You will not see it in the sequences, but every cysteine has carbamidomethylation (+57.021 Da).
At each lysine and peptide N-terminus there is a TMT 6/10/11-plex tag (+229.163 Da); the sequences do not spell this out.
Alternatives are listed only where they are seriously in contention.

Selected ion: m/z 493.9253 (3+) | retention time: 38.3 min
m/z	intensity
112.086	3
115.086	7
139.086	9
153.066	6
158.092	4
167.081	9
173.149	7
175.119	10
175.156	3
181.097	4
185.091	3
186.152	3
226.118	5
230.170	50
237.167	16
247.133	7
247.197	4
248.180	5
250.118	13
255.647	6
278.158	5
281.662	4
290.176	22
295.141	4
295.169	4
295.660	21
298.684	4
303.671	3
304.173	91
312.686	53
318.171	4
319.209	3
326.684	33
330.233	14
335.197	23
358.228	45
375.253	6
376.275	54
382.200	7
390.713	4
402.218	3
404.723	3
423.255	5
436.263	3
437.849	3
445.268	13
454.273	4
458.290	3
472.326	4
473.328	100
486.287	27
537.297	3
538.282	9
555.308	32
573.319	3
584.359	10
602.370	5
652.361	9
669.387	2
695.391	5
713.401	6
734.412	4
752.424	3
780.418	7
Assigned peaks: 473.328 y2, 376.275 y1, 230.170 whole tag, 358.228 b1, 555.308 b3-98, 486.287 b2, 237.167 y2^2, 330.233 a1, 584.359 y3-18, 652.361 b4-98, 780.418 b5-98, 713.401 y4-17, 602.370 y3, 458.290 a2
Leading candidate: QQS(+79.97)PQEPK
Reliability: very strong
Not ruled out: none
Intensity explained: 45% | Backbone bonds with an ion: 5 of 7 | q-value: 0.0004 | Species: Homo sapiens | Neutral mass: 1478.754 Da | Residues whose order the peaks leave open: S3-Q5

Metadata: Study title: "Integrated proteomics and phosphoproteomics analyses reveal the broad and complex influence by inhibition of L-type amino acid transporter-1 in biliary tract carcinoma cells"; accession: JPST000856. Organism: Homo sapiens. Recorded for this sample: strain: KKU-055; material: biliary tract cancer cells; extract: IMAC phosphopeptide enrichment. Proteins were subjected to digestion with trypsin. Source instrument: Q Exactive.